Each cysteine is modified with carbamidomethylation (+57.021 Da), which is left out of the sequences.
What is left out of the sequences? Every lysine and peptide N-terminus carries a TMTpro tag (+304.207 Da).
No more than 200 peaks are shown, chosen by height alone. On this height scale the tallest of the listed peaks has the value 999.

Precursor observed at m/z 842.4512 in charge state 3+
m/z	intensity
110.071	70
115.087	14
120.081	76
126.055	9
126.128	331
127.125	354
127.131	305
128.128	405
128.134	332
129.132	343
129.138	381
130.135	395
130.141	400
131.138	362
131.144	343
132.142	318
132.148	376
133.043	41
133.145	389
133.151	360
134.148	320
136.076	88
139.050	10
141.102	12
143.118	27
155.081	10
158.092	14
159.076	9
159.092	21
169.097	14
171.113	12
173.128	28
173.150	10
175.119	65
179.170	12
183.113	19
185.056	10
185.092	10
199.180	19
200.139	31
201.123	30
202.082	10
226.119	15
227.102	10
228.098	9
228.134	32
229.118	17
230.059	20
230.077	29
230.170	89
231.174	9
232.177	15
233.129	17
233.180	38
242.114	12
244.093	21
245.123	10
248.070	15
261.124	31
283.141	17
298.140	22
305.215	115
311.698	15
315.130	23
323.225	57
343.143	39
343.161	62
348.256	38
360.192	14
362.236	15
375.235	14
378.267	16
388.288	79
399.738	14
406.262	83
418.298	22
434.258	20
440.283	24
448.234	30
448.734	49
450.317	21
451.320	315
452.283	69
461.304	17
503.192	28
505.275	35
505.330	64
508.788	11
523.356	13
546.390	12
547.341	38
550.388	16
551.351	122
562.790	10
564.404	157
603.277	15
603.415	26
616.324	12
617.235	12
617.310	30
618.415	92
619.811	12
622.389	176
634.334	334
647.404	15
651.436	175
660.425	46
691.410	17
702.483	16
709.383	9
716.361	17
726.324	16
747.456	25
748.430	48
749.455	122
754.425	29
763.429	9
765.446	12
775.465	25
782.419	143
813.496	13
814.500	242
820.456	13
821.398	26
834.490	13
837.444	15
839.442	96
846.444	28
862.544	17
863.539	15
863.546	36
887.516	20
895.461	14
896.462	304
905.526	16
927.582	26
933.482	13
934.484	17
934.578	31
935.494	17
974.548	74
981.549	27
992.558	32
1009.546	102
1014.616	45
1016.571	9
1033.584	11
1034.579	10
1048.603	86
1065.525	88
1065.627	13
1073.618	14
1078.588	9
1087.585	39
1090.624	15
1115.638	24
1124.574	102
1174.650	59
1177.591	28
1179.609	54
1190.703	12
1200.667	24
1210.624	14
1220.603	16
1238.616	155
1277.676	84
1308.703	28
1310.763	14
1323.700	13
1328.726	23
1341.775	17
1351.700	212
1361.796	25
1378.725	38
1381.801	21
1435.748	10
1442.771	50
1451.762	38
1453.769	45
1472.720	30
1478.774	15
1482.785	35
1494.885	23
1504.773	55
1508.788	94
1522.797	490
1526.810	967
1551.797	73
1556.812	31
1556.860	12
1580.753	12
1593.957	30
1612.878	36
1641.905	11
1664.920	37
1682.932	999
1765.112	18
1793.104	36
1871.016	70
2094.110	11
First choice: FVACGGLDNICSIYSLK
Conf.: very strong, 99%
PTMs: only the fixed ones; Formula: C100[13C]14H183N23[15N]4O32S2; Calculated monoisotopic mass: 2524.3315 Da; Error: +0.1 ppm; Matched intensity: 56%; Neutral mass: 2524.332 Da; Order not fixed by the main ion series: none
Fragment assignments: immonium F at 120.081 | reporter ion at 126.128 | reporter ion at 127.125 | reporter ion at 127.131 | reporter ion at 128.128 | reporter ion at 128.134 | reporter ion at 129.132 | reporter ion at 129.138 | reporter ion at 130.135 | reporter ion at 130.141 | reporter ion at 131.138 | reporter ion at 131.144 | reporter ion at 132.142 | reporter ion at 132.148 | immonium C(cam) at 133.043 | reporter ion at 133.145 | reporter ion at 133.151 | reporter ion at 134.148 | immonium Y at 136.076 | int GGL at 228.134 | cleaved tag at 305.215 | int LDN at 343.161 | y1 at 451.320 | b1 at 452.283 | int DNIC at 503.192 | a2 at 523.356 | y2-H2O at 546.390 | b2 at 551.351 | y2 at 564.404 | b3 at 622.389 | y3 at 651.436 | a4 at 754.425 | b4 at 782.419 | y4 at 814.500 | b5 at 839.442 | b6 at 896.462 | y5 at 927.582 | a7 at 981.549 | b7 at 1009.546 | y6 at 1014.616 | b8 at 1124.574 | y7 at 1174.650 | a9 at 1210.624 | b9-H2O at 1220.603 | b9 at 1238.616 | a10 at 1323.700 | b10 at 1351.700 | b12-H2O at 1580.753

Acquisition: The origin of the sample is Rattus norvegicus. Sample details: material: hippocampus; time: young adult (8 weeks old at start); tmt mix: ethanol gavage and water gavage rats; fraction: 16. The proteins underwent trypsin digestion. Acquisition instrument: Q Exactive HF.